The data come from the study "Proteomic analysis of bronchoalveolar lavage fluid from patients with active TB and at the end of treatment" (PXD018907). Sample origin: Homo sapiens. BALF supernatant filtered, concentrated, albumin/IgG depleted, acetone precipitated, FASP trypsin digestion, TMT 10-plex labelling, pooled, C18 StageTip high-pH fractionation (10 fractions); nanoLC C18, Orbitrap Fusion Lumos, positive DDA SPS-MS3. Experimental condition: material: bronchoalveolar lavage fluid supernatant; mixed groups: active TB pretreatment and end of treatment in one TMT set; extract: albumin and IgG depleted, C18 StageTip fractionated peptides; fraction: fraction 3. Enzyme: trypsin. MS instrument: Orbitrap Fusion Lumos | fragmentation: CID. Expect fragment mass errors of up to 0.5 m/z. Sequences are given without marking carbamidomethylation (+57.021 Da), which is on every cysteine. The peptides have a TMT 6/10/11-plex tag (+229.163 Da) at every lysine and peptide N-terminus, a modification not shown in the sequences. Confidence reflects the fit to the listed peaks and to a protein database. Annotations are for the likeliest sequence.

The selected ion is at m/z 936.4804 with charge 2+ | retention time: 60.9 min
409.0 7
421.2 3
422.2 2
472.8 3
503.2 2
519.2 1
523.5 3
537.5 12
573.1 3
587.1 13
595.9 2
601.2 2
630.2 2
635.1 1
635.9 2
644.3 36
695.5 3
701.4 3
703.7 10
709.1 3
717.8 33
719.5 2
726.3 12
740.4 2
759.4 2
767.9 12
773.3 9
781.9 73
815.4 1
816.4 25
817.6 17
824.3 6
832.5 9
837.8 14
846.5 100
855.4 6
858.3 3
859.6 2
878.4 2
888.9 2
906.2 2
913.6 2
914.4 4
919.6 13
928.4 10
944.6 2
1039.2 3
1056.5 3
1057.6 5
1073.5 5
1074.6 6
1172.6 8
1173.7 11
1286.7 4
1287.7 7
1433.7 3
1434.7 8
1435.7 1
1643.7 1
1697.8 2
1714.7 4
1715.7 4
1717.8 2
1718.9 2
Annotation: 928.4 = y7; 701.4 = b2 +NK; 816.4 = b3 +D; 1073.5 = b5 +QE; 537.5 = b5^2; 1172.6 = b6 +V; 587.1 = b6^2; 1286.7 = b7 +N; 644.3 = b7^2; 1433.7 = b8 +F; 717.8 = b8^2; 781.9 = b9^2 +Q; 421.2 = y3-18; 817.6 = b3 M+1
Matches:
- NKDQEVNFQEY [99%]
Elemental formula: C77[13C]8H128N18[15N]2O27
Monoisotopic mass: 1870.9467 Da
Error: -0.2 ppm
Matched intensity: 44%
Backbone bonds with an ion: 8 of 10
Protein match: Protein S100-A6 (S100A6, P06703)
Protein positions: 63-73
Residues whose order the peaks leave open: N1-K2, E10-Y11